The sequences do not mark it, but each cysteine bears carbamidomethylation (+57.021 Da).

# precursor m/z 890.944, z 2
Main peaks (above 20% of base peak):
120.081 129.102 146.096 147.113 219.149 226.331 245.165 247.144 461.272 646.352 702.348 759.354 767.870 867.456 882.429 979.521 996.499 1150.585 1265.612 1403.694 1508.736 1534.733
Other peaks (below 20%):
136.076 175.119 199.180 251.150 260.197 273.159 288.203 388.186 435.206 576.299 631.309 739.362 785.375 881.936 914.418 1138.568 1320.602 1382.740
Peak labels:
- y1 +K, 147.113
- y2 +L, 260.197
- y4 +NS, 461.272
- y5 +D, 576.299
- y6 +Y, 739.362
- y7 +K, 867.456
- y8 +E, 996.499
- y12, 1403.694
- y12++, 702.348
- y13 +M, 1534.733
- y13++, 767.870
- b2 +FV, 247.144
- b4 +MG, 435.206
- b7 +VNH, 785.375
- b8 +E, 914.418
- b11 +KYD, 1320.602
- y1-H2O, 129.102
- y13-NH3++, 759.354
- a2, 219.149
- precursor-H2O++, 881.936
- precursor-NH3++, 882.429
- F immonium, 120.081
- Y immonium, 136.076
Best match: FVMGVNHEKYDNSLK
Conf.: strong, 90%
Modifications: none
Bonds covered: 10 of 14

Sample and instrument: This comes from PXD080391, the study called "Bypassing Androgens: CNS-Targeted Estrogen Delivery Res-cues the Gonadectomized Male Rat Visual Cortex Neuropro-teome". Source species: Rattus norvegicus. Conditions of this sample: strain: Brown Norway; material: visual cortex; treatment: orchiectomy. The sample was digested using trypsin. Data acquired on Orbitrap Exploris 480.